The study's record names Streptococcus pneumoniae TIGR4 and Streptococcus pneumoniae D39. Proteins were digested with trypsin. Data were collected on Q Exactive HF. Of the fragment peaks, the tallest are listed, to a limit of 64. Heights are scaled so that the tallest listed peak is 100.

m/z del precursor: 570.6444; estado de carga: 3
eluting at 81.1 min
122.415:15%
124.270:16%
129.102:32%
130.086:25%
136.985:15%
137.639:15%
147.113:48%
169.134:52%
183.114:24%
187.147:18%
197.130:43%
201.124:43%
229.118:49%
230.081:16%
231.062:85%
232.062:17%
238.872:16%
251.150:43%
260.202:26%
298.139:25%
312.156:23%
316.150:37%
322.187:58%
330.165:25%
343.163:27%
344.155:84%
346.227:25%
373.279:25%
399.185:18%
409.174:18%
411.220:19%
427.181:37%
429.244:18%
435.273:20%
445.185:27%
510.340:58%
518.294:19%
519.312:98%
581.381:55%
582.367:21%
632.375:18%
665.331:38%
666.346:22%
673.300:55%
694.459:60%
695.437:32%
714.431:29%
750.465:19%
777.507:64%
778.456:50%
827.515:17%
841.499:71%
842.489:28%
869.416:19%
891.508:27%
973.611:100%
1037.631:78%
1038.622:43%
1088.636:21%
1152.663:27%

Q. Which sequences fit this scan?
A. IN[Deamidated]DLTDPVM[Oxidation]LAHLLK (very likely)

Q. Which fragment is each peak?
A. y9^2 = 519.312 | y9 = 1037.631 | y7 = 841.499 | y6 = 694.459 | y4 = 510.340 | int(LAH) = 322.187 | y5 = 581.381 | b6 = 673.300 | b2 = 229.118 | y1 = 147.113 | a2 = 201.124 | a3 = 316.150 | y1-H2O = 129.102 | y10 = 1152.663 | y2 = 260.202 | y1-NH3 = 130.086 | y3 = 373.279 | int(DLT) = 330.165 | int(DPV) = 312.156 | int(LAHL) = 435.273 | b8 = 869.416 | y3^2 = 187.147

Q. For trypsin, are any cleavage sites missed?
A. Count: 0.

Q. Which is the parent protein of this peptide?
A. Glyceraldehyde-3-phosphate dehydrogenase (gap, A0A0H2ZNS0, Streptococcus pneumoniae), residues 32 to 46.